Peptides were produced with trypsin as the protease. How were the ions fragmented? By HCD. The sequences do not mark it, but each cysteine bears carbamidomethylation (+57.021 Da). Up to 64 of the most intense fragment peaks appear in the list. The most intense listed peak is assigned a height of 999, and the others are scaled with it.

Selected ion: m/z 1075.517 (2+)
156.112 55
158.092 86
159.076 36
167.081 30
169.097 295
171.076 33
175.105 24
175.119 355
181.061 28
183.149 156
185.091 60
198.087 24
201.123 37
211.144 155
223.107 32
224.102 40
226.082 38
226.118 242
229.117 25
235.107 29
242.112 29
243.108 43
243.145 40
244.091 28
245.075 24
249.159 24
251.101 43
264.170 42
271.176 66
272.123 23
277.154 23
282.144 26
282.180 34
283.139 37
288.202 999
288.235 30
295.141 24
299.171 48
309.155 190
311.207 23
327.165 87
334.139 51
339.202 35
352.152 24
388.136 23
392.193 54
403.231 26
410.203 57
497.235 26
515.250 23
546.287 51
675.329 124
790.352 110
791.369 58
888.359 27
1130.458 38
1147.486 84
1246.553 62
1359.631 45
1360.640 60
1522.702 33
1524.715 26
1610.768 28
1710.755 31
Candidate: IPAGTTSYLVNQDDEE(me)DLR
Est. probability: 0.45
Not ruled out: LPAGTTSYLVNQDDEE(me)DLR, 0.45
I/L variants: identical fragment masses.
Precursor neutral mass: 2149.019 Da
Fragment ions for the leading candidate: [(158.092, "y(1)-NH3"), (159.076, "GT internal"), (169.097, "PA internal"), (175.119, "y(1)"), (183.149, "a(2)"), (201.123, "DL-CO internal"), (211.144, "b(2)"), (223.107, "SY-CO internal"), (226.118, "PAG internal"), (229.117, "DL internal"), (243.108, "NQ internal"), (244.091, "QD internal"), (245.075, "DE internal"), (249.159, "YL-CO internal"), (251.101, "SY internal"), (264.170, "b(3)-H2O"), (271.176, "y(2)-NH3"), (277.154, "YL internal"), (282.180, "b(3)"), (288.202, "y(2)"), (311.207, "a(4)"), (327.165, "PAGT internal"), (334.139, "TSY-H2O internal"), (339.202, "b(4)"), (352.152, "TSY internal"), (388.136, "DEE(me) internal"), (403.231, "y(3)"), (546.287, "y(4)"), (675.329, "y(5)"), (790.352, "y(6)"), (888.359, "y(7)-NH3"), (1130.458, "y(9)-NH3"), (1147.486, "y(9)"), (1246.553, "y(10)"), (1359.631, "y(11)"), (1360.640, "y(11) isotope"), (1522.702, "y(12)")]